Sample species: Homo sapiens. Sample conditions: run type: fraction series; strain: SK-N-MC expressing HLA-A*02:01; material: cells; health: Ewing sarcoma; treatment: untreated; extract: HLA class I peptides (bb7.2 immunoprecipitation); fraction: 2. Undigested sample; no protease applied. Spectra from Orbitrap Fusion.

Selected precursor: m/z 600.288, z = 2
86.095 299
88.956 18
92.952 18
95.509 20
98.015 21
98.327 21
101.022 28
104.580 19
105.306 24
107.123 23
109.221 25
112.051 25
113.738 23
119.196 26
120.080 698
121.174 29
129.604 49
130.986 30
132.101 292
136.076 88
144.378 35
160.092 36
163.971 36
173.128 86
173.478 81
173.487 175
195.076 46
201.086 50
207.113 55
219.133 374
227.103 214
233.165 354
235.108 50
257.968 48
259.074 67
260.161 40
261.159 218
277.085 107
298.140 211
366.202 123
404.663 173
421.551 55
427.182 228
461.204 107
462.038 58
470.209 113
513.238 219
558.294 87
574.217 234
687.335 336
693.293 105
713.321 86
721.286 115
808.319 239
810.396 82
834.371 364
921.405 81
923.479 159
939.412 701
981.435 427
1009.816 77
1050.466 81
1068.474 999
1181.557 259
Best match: FLPEAEM[+15.9949]FSL
Certainty: 99%
Lower-ranked matches: n/a
Molecular formula: C56H82N10O17S | Explained intensity: 74% | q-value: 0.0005 | Source protein: High affinity cationic amino acid transporter 1 (SLC7A1, P30825) | Species: Homo sapiens | Neutral mass: 1198.561 Da | Order taken from the database: F1-L2, P3-E4
Assignments:
132.101 → y1 +L
219.133 → y2 +S
366.202 → y3 +F
513.238 → y4 +M[+15.9949]
713.321 → y6 +AE
939.412 → y8 +PE
261.159 → b2 +FL
558.294 → b5 +PEA
687.335 → b6 +E
834.371 → b7 +M[+15.9949]
981.435 → b8 +F
1068.474 → b9 +S
921.405 → y8-H2O
1050.466 → b9-H2O
233.165 → a2
201.086 → int. EA
207.113 → int. FS-CO
227.103 → int. PE
235.108 → int. FS
259.074 → int. EM[+15.9949]-H2O
277.085 → int. EM[+15.9949]
298.140 → int. PEA
427.182 → int. PEAE
574.217 → int. PEAEM[+15.9949]
721.286 → int. PEAEM[+15.9949]F
86.095 → immonium L/I
120.080 → immonium F